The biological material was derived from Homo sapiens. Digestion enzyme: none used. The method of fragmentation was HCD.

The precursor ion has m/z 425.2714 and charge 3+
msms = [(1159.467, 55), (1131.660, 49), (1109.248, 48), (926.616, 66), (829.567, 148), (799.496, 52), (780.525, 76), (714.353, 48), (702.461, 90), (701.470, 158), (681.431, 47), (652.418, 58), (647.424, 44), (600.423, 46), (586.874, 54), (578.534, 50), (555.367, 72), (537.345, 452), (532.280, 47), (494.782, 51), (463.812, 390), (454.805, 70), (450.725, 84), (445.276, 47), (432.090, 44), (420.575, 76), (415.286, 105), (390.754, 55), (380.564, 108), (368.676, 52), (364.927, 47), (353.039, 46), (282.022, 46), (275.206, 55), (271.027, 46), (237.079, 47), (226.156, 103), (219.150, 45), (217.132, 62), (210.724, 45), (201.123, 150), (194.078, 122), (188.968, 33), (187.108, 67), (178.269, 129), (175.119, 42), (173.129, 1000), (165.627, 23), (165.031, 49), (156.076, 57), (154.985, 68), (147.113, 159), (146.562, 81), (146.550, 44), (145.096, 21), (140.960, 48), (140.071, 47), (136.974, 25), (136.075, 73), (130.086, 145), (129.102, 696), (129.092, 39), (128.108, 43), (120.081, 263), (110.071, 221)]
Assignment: TVFPKAKQVKK (0.99)
Modifications: none
Formula: C60H104N16O14
Calculated mass: 1272.7918 Da
Precursor mass error: +0.5 ppm
Matched intensity: 58%
Bond coverage: 7 of 10
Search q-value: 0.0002
Organism: Homo sapiens
Neutral mass: 1272.792 Da
What each peak is: 173.13 is a2, 129.10 is y1-H2O, 537.35 is y9²⁺, 463.81 is y8²⁺, 120.08 is F immonium, 147.11 is y1, 701.47 is y6, 201.12 is b2, 829.57 is y7, 130.09 is y1-NH3, 415.29 is y7²⁺, 226.16 is int PK, 926.62 is y8, 652.42 is int PKAKQV, 275.21 is y2, 586.87 is y10²⁺